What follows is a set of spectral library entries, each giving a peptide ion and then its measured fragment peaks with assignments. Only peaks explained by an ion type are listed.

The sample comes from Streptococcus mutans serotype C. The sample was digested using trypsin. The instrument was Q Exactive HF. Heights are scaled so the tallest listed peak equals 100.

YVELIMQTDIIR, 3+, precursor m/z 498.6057
104.053 = 34 <imm M>
136.076 = 100 <imm Y>
175.119 = 41 <y(1)>
215.139 = 34 <internal EL-CO>
235.145 = 49 <a(2)>
243.133 = 11 <internal EL>
263.140 = 34 <b(2)>
288.204 = 11 <y(2)>
392.182 = 47 <b(3)>
401.287 = 29 <y(3)>
505.270 = 17 <b(4)>
516.316 = 34 <y(4)>
617.362 = 51 <y(5)>
728.404 = 32 <y(6)-NH3>
745.428 = 13 <y(6)>
858.447 = 30 <y(7)-H2O>
Certainty: confident, 99%

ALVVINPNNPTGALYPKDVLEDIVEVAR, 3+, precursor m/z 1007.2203
212.103 = 5 <internal NP>
213.160 = 10 <internal LV>
228.133 = 4 <internal IN>
284.196 = 100 <b(3)>
312.227 = 4 <internal LVV>
326.146 = 14 <internal NPN>
327.165 = 4 <internal PTGA>
345.225 = 5 <y(3)>
355.270 = 13 <a(4)>
383.264 = 50 <b(4)>
440.250 = 5 <internal PKDV>
474.265 = 4 <y(4)>
496.350 = 6 <b(5)>
603.312 = 3 <internal PTGALY>
686.416 = 13 <y(6)>
801.439 = 5 <y(7)>
930.472 = 4 <y(8)>
1043.068 = 23 <y(19)++>
1043.568 = 35 <y(9)>
1100.086 = 5 <y(20)++>
1101.081 = 5 <b(21)-H2O++>
1142.638 = 16 <y(10)>
1197.118 = 4 <y(22)-NH3++>
1205.649 = 34 <y(22)++>
1254.136 = 5 <y(23)-NH3++>
1257.667 = 10 <y(11)>
1262.638 = 12 <y(23)++>
1263.149 = 25 <y(23)++ 13C>
1319.199 = 4 <y(24)++>
1482.811 = 68 <y(13)>
1645.876 = 18 <y(14)>
1646.885 = 27 <y(14) 13C>
1758.932 = 12 <y(15)>
1759.944 = 15 <y(15) 13C>
1887.007 = 4 <y(17)>
2085.104 = 9 <y(19)>
Certainty: confident, 99%